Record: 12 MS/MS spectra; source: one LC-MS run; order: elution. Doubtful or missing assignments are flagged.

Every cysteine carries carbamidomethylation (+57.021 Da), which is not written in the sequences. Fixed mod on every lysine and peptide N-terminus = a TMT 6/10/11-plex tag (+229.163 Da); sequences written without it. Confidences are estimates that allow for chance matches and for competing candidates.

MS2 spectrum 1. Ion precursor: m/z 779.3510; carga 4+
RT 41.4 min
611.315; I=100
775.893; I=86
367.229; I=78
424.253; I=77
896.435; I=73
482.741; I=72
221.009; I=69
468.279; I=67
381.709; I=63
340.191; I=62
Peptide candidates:
* HTPNT(ph)SDNEGSDTEVCGSNSPSKR (0.65)
* HTPNTS(ph)DNEGSDTEVCGSNSPSKR (0.15)
* HTPNTSDNEGS(ph)DTEVCGSNSPSKR (0.05)
From protein: PDZ domain-containing protein 8 (Pdzd8, B9EJ80) | Residues: 963-986
Fragment annotation (best match):
611.32	y9²⁺
775.89	y12²⁺
367.23	b1
896.44	y15-H2O²⁺
482.74	b7-H3PO4²⁺
468.28	b2
381.71	b5-H3PO4²⁺
340.19	b4²⁺

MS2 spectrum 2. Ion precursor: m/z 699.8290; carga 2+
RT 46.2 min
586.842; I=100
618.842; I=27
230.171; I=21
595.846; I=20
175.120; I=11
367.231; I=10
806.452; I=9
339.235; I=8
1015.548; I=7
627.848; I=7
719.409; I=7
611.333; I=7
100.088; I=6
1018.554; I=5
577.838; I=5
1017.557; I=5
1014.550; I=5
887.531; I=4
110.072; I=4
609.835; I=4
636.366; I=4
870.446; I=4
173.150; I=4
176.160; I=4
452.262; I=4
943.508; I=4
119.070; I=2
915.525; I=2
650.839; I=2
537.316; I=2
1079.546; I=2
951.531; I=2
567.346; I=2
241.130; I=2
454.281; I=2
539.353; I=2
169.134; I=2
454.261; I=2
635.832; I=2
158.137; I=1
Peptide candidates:
* HSIS(ph)M(ox)PVM(ox)R (0.90)
Calculated mass: 1397.6399 Da | From protein: Tumor protein D54 (Tpd52l2, Q9CYZ2) | Residues: 165-173 | Stretches of unproven order: S4-M8
Fragment annotation:
230.17	tag ion
175.12	y1
367.23	b1
339.24	a1
110.07	H immonium
636.37	b4-H3PO4
650.84	prec-H3PO4²⁺
567.35	b3
454.28	y4-CH4SO
539.35	a3
454.26	b2

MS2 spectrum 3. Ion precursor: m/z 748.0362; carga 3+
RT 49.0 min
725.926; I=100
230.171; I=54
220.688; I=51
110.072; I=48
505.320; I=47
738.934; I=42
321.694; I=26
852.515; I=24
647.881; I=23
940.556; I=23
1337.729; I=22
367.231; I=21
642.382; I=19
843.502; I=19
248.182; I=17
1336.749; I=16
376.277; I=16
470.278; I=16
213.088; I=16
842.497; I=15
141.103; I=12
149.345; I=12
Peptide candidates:
* HQTS(ph)ESQPDAPLHEK (0.35)
* HQTSES(ph)QPDAPLHEK (0.30)
* HQT(ph)SESQPDAPLHEK (0.25)
From protein: A-kinase anchor protein 6 (Akap6, Q2VEB4) | Residues: 1510-1524
Fragment annotation (best match):
230.17	tag ion
110.07	H immonium
505.32	y2
321.69	y3²⁺
852.52	y5
367.23	b1
642.38	y3
376.28	y1

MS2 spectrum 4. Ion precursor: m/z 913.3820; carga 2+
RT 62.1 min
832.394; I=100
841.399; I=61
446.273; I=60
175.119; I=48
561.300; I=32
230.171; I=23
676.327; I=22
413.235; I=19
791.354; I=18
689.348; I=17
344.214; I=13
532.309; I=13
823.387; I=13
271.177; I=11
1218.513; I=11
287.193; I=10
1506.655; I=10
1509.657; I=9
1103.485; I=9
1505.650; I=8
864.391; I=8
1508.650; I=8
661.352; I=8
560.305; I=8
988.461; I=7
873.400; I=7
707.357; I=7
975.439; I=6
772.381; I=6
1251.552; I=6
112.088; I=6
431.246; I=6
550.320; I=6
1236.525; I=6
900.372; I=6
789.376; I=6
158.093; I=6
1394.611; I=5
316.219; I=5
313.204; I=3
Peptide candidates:
* GGSFEM(ox)T(ph)DDDSAIR (0.75)
* GGS(ph)FEM(ox)TDDDSAIR (0.25)
Fragment annotation (best match):
446.27	y4
175.12	y1
561.30	y5
230.17	tag ion
676.33	y6
413.24	b3-H2O
791.35	y7
689.35	b5-H2O
344.21	b2
271.18	y2-NH3
287.19	b1
864.39	prec-H3PO4²⁺
560.31	b4-H2O
707.36	b5
112.09	R-NH3 immonium
431.25	b3
158.09	y1-NH3
316.22	a2

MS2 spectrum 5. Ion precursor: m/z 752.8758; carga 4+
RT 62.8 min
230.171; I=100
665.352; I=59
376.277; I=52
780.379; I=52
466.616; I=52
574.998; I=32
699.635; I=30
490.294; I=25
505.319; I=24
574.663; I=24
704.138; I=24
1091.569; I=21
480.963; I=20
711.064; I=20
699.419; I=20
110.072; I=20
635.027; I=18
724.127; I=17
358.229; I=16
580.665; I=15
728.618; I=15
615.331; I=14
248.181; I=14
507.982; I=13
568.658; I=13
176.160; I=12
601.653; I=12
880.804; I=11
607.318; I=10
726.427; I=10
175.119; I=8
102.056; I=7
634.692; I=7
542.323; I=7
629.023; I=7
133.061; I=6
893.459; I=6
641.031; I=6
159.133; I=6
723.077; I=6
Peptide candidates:
* QQEVTRKS(ph)APSS(ph)PTLDCEK (0.50)
* QQEVT(ph)RKSAPSS(ph)PTLDCEK (0.25)
* QQEVTRKS(ph)APS(ph)SPTLDCEK (0.10)
* QQEVT(ph)RKSAPS(ph)SPTLDCEK (0.05)
From protein: Nuclear distribution protein nudE-like 1 (Ndel1, Q9ERR1) | Residues: 187-205
Fragment annotation (best match):
230.17	tag ion
665.35	y3
376.28	y1
780.38	y4
505.32	y2
1091.57	y7
699.42	b8-H3PO4²⁺
358.23	b1
615.33	b3
102.06	E immonium
893.46	y5

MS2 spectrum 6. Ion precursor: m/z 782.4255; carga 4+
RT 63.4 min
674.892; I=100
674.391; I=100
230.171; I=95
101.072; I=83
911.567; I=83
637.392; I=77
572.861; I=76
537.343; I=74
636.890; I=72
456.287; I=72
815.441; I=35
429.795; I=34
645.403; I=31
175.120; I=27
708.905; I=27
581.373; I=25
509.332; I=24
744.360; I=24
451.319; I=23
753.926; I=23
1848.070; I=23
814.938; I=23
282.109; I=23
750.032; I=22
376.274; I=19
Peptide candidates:
* KSLAASGAQQPDS(ph)PGGPQPPGQKR (0.90)
Calculated mass: 3125.6591 Da | From protein: Intracellular hyaluronan-binding protein 4 (Habp4, Q9JKS5) | Residues: 96-119 | Stretches of unproven order: K1-A4, A5-G7, Q10-S13, P14-Q18, P19-K23
Fragment annotation:
674.89	y11²⁺ 13C
674.39	y11²⁺
230.17	tag ion
101.07	Q immonium
911.57	y6
637.39	b9²⁺ 13C
572.86	b8²⁺
537.34	b7²⁺
636.89	b9²⁺
456.29	y6²⁺
815.44	y14-H3PO4²⁺ 13C
429.80	b4²⁺
175.12	y1
708.91	y12-H3PO4²⁺
814.94	y14-H3PO4²⁺

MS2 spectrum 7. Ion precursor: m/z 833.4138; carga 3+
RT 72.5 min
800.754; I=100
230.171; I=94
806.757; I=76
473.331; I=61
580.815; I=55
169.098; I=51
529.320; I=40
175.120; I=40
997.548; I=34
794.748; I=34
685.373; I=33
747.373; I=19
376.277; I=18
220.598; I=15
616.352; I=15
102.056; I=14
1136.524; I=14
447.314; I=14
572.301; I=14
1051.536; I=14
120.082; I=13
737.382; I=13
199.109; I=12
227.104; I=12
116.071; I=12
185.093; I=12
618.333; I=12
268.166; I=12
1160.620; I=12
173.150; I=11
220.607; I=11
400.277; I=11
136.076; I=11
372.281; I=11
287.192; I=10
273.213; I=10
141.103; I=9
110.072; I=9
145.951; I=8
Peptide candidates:
* GLESS(ph)IETPDQQENKER (0.95)
Calculated mass: 2497.2103 Da | From protein: R-spondin-3 (Rspo3, Q2TJ95) | Residues: 239-255 | Stretches of unproven order: S5-E7, T8-D10, Q11-E16
Fragment annotation:
800.75	prec-H3PO4³⁺
230.17	tag ion
580.82	y7²⁺
529.32	b3
175.12	y1
685.37	b5-H3PO4
616.35	b4
102.06	E immonium
572.30	y7-NH3²⁺
737.38	y10²⁺
1160.62	y7
400.28	b2
372.28	a2
287.19	b1

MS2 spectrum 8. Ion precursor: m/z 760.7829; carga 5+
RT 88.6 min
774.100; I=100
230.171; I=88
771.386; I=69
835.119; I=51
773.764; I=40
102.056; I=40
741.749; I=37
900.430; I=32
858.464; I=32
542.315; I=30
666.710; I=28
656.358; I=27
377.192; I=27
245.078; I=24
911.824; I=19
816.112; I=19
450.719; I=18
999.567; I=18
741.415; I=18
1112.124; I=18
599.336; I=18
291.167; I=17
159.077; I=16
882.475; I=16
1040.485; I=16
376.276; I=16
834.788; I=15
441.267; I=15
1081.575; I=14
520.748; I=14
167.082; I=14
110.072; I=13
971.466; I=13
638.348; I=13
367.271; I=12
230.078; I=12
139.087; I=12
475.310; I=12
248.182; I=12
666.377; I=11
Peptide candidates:
* GPGTGGDEASAAGGS(ph)PPQPPRLEYYESEKK (0.40)
* GPGTGGDEAS(ph)AAGGSPPQPPRLEYYESEKK (0.30)
* GPGTGGDEASAAGGSPPQPPRLEY(ph)YESEKK (0.10)
* GPGTGGDEASAAGGSPPQPPRLEYY(ph)ESEKK (0.05)
From protein: Insulin receptor substrate 2 (Irs2, P81122) | Residues: 52-81
Fragment annotation (best match):
774.10	y15³⁺ 13C
230.17	tag ion
771.39	b7
773.76	y15³⁺
102.06	E immonium
741.75	y14³⁺ 13C
900.43	b8
542.32	b4
656.36	b6
741.42	y14³⁺
599.34	b5
1040.49	b10-H2O
376.28	y1
441.27	b3
971.47	b9
638.35	b6-H2O
367.27	y2²⁺
230.08	int(GGD)
475.31	y4²⁺
666.38	y12³⁺

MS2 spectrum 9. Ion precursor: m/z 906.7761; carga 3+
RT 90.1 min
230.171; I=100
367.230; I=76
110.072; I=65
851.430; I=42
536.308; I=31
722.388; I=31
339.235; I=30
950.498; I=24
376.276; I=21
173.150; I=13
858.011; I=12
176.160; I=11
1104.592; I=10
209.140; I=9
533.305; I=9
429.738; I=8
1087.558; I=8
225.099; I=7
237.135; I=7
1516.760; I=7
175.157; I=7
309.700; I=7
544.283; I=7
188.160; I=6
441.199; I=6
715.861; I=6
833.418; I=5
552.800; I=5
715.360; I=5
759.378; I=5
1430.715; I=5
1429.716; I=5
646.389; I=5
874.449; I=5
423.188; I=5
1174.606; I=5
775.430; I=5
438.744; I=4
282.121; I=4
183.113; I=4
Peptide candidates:
* HPS(ph)IETLDSPTGSHVEWCK (0.85)
* HPSIET(ph)LDSPTGSHVEWCK (0.15)
Calculated mass: 2717.2926 Da | From protein: Phosphatidylinositol-3-phosphate phosphatase MTMR1 (Mtmr1, Q9Z2C4) | Residues: 45-63 | Stretches of unproven order: P2-D8, P10-H14
Fragment annotation (best match):
230.17	tag ion
367.23	b1
110.07	H immonium
851.43	y4
536.31	y2
722.39	y3
339.24	a1
950.50	y5
376.28	y1
1104.59	b8-H3PO4
209.14	int(HV-CO)
533.31	b3-H3PO4
225.10	int(SH)
237.14	int(HV)
1516.76	y11
715.86	y10²⁺ 13C
833.42	y4-H2O
552.80	b8-H3PO4²⁺
715.36	y10²⁺
1430.72	y10 13C
1429.72	y10
646.39	b4-H3PO4
775.43	b5-H3PO4
438.74	b6-H3PO4²⁺
282.12	int(GSH)

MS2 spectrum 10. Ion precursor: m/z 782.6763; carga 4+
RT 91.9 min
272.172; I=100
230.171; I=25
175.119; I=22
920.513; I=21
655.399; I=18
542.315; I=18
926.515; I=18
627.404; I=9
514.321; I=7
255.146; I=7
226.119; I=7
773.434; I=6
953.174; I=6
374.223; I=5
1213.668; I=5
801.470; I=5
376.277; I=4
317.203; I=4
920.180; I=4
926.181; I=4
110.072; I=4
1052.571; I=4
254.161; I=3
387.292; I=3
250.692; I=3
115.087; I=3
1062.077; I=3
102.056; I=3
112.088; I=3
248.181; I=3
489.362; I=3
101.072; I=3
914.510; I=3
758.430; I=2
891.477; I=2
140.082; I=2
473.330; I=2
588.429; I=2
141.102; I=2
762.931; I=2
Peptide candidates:
* SGPALPPEGTLARS(ph)PSIDSIQKDPR (0.70)
* SGPALPPEGT(ph)LARSPSIDSIQKDPR (0.10)
From protein: Catenin delta-2 (Ctnnd2, O35927) | Residues: 516-540
Fragment annotation (best match):
272.17	y2
230.17	tag ion
175.12	y1
655.40	b5
542.32	b4
627.40	a5
514.32	a4
255.15	y2-NH3
226.12	int(GPA)
773.43	b14-H3PO4²⁺
374.22	b2
317.20	b1
254.16	y2-H2O
102.06	E immonium
112.09	R-NH3 immonium
101.07	Q immonium

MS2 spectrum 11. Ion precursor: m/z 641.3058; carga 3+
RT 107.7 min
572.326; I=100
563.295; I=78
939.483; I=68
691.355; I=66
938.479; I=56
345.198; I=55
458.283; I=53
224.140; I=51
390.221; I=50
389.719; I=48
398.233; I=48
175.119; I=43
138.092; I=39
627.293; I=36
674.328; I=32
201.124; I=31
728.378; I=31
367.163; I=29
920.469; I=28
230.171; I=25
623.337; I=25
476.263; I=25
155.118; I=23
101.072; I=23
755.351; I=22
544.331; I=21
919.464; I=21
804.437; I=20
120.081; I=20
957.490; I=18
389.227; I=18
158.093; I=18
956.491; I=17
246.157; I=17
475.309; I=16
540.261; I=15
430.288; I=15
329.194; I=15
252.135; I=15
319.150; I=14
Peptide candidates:
* DLNS(ph)SIDLQSFM(ox)AR (0.55)
* DLNSS(ph)IDLQSFM(ox)AR (0.45)
From protein: Ras/Rap GTPase-activating protein SynGAP (Syngap1, F6SEU4) | Residues: 762-775
Fragment annotation (best match):
572.33	b3
563.30	y5-CH4SO
691.36	y6-CH4SO
345.20	b1
458.28	b2
175.12	y1
627.29	y5
728.38	b5-H3PO4
230.17	tag ion
476.26	y4-CH4SO
101.07	Q immonium
755.35	y6
544.33	a3
919.46	y8-CH4SO
804.44	y7-CH4SO
120.08	F immonium
957.49	b7-H3PO4 13C
158.09	y1-NH3
956.49	b7-H3PO4
246.16	y2
540.26	y4
430.29	a2
329.19	y3-CH4SO

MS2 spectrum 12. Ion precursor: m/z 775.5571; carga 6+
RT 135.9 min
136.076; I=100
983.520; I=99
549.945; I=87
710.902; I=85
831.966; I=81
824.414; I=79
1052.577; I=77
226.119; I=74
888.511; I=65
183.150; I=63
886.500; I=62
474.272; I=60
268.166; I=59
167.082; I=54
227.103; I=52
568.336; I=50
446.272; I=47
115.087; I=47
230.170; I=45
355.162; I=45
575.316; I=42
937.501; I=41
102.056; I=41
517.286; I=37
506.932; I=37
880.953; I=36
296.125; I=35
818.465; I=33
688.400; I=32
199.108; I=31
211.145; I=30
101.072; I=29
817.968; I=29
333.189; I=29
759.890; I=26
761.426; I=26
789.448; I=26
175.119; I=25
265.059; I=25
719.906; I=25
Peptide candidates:
* GVHKEGS(ph)LGDELLPLGYAEPEPQEGASAGAPS(ph)PTLELASR (0.90)
Calculated mass: 4647.2552 Da | From protein: BTB/POZ domain-containing protein KCTD12 (Kctd12, Q6WVG3) | Residues: 147-186 | Stretches of unproven order: G1-D10, P14-S32, A38-S39
Fragment annotation:
136.08	Y immonium
549.95	b11³⁺
710.90	b10-H3PO4²⁺
831.97	b12-H3PO4²⁺
824.41	b11²⁺
1052.58	y10-H3PO4
226.12	int(PQ)
888.51	b13-H3PO4²⁺
183.15	int(LP-CO)
886.50	y8
268.17	int(PLG)
227.10	int(EP)
568.34	b7-H3PO4²⁺
446.27	y4
230.17	tag ion
355.16	int(EPQ)
575.32	y5
937.50	b13²⁺
102.06	E immonium
506.93	b10³⁺
880.95	b12²⁺
688.40	y6
199.11	int(PT)
211.15	int(LP)
101.07	Q immonium
333.19	y3
759.89	b10²⁺
789.45	y7
175.12	y1
265.06	int(PS(ph))

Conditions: The sample under study is from Mus musculus. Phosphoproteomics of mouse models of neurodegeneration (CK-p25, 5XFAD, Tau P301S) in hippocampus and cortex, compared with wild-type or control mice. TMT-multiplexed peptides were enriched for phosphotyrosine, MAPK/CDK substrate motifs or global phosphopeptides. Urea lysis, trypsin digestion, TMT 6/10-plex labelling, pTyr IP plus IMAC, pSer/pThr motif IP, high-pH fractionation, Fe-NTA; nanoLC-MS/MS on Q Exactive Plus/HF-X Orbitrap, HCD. Recorded for this sample: method: TMT labelled, phosphopeptide enrichment, LC-MS/MS. Digestion was done with trypsin. Fragmentation: HCD.